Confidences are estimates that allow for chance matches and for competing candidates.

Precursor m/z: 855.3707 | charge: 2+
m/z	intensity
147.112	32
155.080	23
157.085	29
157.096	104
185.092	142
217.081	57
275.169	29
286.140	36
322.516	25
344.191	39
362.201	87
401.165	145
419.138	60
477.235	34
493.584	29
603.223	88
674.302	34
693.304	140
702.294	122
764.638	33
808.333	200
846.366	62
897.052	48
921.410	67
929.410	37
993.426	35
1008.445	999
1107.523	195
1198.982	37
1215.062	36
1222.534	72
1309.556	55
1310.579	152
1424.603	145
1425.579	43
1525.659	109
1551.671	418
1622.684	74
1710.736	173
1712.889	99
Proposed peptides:
1. SPTDSDVSLDSEDSGAK [0.99]
Calculated mass: 1708.7275 Da
Precursor mass error: -0.4 ppm
Backbone bonds with an ion: 14 of 16
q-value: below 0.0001
Species: Homo sapiens
Observed mass: 1708.727 Da
Fragment matches:
147.112	32	y1
155.080	23	?
157.085	29	?
157.096	104	a2
185.092	142	b2
217.081	57	internal-TD
275.169	29	y3
286.140	36	b3
322.516	25	?
344.191	39	y4-H2O
362.201	87	y4
401.165	145	b4
419.138	60	internal-TDSD
477.235	34	y5
493.584	29	?
603.223	88	b6
674.302	34	a7
693.304	140	y7
702.294	122	b7
764.638	33	?
808.333	200	y8
846.366	62	p-H2O++
897.052	48	?
921.410	67	y9
929.410	37	?
993.426	35	?
1008.445	999	y10
1107.523	195	y11
1198.982	37	?
1215.062	36	?
1222.534	72	y12
1309.556	55	y13
1310.579	152	?
1424.603	145	y14
1425.579	43	?
1525.659	109	y15
1551.671	418	?
1622.684	74	y16
1710.736	173	?
1712.889	99	?

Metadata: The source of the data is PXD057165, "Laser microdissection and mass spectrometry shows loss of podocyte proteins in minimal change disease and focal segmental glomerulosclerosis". Sample from Homo sapiens. FFPE kidney sections on PEN slides, deparaffinized; glomeruli laser-microdissected; proteins extracted by heating at 98°C in Tris/zwittergent, reduced with TCEP, alkylated with iodoacetamide, digested with trypsin/LysC; label-free LC-MS/MS on Q Exactive. Sample details: material: kidney glomeruli (laser-microdissected, FFPE biopsy); clinical group: membranous nephropathy. The digesting enzyme was trypsin. Acquisition was done on Q Exactive.